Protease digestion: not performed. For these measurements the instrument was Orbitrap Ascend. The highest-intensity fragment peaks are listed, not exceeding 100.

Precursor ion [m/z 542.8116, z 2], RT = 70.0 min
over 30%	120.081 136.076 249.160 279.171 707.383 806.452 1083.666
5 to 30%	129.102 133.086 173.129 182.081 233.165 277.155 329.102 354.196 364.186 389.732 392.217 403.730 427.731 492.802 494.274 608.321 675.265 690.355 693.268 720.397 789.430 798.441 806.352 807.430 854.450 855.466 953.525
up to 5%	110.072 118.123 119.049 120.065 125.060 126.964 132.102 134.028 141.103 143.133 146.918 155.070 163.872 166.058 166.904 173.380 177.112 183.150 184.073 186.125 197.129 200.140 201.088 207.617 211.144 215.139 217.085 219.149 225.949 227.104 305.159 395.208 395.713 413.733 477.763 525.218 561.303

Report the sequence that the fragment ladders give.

At charge 2+, a precursor m/z of 542.8116 gives a neutral mass of 1083.609 Da.

b series from the N-terminal end, starting value H+ (1.007):
b ion 395.208: +394.201 = a gap (residues unknown)
b ion 494.274: +99.066 = V
b ion 608.321: +114.047 = N
b ion 707.383: +99.062 = V
b ion 806.452: +99.069 = V
b ion 953.525: +147.073 = F
What is left from the last b ion to MH+ less water: 113.08 = L/I

From these steps alone: <gap 394.201>VNVVFL. Any L could be I.

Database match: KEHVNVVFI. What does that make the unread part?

394.201: KEH, 394.196 by calculation
Its calculated mass is 1083.608 Da, and the precursor gives 1083.609.

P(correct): 99%
Fragment matches: b7 at 806.452 | immonium F at 120.081 | y2 at 279.171 | b6 at 707.383 | b8 at 953.525 | b7²⁺ at 403.730 | b6²⁺ at 354.196 | b6-NH3 at 690.355 | b4 at 494.274 | b7-NH3 at 789.430 | b5 at 608.321 | y1 at 132.102 | immonium H at 110.072 | b3 at 395.208